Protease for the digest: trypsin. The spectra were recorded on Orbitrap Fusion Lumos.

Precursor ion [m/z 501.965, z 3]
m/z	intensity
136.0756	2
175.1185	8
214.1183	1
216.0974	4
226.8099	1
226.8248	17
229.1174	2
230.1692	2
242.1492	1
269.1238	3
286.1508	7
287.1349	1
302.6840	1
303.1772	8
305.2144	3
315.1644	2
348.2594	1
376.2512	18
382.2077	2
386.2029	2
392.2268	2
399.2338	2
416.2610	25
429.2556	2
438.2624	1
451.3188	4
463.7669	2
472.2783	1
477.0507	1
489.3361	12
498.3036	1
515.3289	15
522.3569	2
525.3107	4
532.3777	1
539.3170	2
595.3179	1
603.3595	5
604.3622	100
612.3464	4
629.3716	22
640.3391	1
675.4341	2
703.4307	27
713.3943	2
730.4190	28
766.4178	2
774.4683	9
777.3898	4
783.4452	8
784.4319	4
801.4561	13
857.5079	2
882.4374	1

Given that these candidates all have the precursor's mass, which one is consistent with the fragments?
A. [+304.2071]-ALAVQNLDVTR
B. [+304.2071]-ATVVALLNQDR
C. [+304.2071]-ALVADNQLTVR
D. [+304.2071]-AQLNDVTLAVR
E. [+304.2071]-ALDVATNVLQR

E ([+304.2071]-ALDVATNVLQR). Per candidate, the matched b and y ions number 3 for A, 3 for B, 5 for C, 2 for D and 12 for E.

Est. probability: 99%
Ions assigned: 175.1185 is y1; 214.1183 is int NV; 216.0974 is int TN; 229.1174 is int LD; 242.1492 is int LQ; 269.1238 is int ATN-18; 286.1508 is y2-17; 287.1349 is int ATN; 303.1772 is y2; 305.2144 is cleaved tag; 315.1644 is int TNV; 348.2594 is a1; 376.2512 is b1; 386.2029 is int VATN; 392.2268 is y7-18(2+); 399.2338 is y3-17; 416.2610 is y3; 489.3361 is b2; 498.3036 is y4-17; 515.3289 is y4; 604.3622 is b3; 612.3464 is y5-17; 629.3716 is y5; 675.4341 is a4; 703.4307 is b4; 713.3943 is y6-17; 730.4190 is y6; 774.4683 is b5; 783.4452 is y7-18; 784.4319 is y7-17; 801.4561 is y7; 857.5079 is b6-18